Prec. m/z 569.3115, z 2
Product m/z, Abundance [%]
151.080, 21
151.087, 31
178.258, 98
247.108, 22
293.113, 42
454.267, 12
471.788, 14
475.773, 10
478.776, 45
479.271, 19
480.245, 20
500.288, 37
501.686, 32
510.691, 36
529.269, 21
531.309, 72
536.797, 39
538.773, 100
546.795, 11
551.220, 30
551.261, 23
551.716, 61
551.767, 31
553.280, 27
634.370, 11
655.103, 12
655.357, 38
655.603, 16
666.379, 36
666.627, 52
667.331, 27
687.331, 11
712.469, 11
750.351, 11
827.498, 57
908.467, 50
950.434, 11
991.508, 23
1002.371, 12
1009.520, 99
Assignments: 293.113 y2-H2O+, 454.267 b4-NH3+, 478.776 b8++, 667.331 y5+, 712.469 b6+, 827.498 b7+, 908.467 y7+, 991.508 y8-H2O+, 1009.520 y8+
Putative peptide: KTLQKLDEY
Probability correct: 99%
Mods: none | Error: +0.6 ppm | Share of listed intensity explained: 27% | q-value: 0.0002 | Taxon: Homo sapiens

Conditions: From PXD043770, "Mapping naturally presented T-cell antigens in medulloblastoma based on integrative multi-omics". The sample material stems from Homo sapiens. Conditions of this sample: material: brain tumor tissue; clinical group: medulloblastoma; extract: HLA class I immunoprecipitation (W6/32). Protease treatment was omitted before the peptides were measured. MS instrument: Orbitrap Fusion Lumos | fragmentation: CID.